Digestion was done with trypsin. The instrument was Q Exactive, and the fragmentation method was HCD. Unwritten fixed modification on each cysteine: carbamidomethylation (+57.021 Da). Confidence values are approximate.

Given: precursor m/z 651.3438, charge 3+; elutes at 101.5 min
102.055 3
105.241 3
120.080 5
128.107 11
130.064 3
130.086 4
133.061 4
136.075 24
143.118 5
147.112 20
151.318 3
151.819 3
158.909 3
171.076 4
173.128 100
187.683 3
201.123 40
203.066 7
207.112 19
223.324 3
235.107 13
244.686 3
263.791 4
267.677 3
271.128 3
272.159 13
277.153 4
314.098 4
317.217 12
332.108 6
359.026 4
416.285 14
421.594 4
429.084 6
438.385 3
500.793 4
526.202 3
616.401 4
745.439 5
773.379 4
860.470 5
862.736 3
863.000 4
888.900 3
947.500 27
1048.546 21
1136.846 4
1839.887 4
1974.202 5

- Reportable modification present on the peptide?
  Modifications to report: none.

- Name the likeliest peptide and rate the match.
  SIAYLENITSDESIVGIK (confidence 0.99)

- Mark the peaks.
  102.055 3 immonium E
105.241 3 ?
120.080 5 ?
128.107 11 ?
130.064 3 ?
130.086 4 y1-NH3
133.061 4 ?
136.075 24 immonium Y
143.118 5 ?
147.112 20 y1
151.318 3 ?
151.819 3 ?
158.909 3 ?
171.076 4 ?
173.128 100 a2
187.683 3 ?
201.123 40 b2
203.066 7 internal SD
207.112 19 internal AY-CO
223.324 3 ?
235.107 13 internal AY
244.686 3 ?
263.791 4 ?
267.677 3 ?
271.128 3 ?
272.159 13 b3
277.153 4 internal YL
314.098 4 internal SDE-H2O
317.217 12 y3
332.108 6 internal SDE
359.026 4 ?
416.285 14 y4
421.594 4 ?
429.084 6 ?
438.385 3 ?
500.793 4 ?
526.202 3 ?
616.401 4 y6
745.439 5 y7
773.379 4 b7-H2O
860.470 5 y8
862.736 3 ?
863.000 4 ?
888.900 3 ?
947.500 27 y9
1048.546 21 y10
1136.846 4 ?
1839.887 4 ?
1974.202 5 ?

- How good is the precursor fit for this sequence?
  m/z (calc) = 651.3456; error = -2.8 ppm.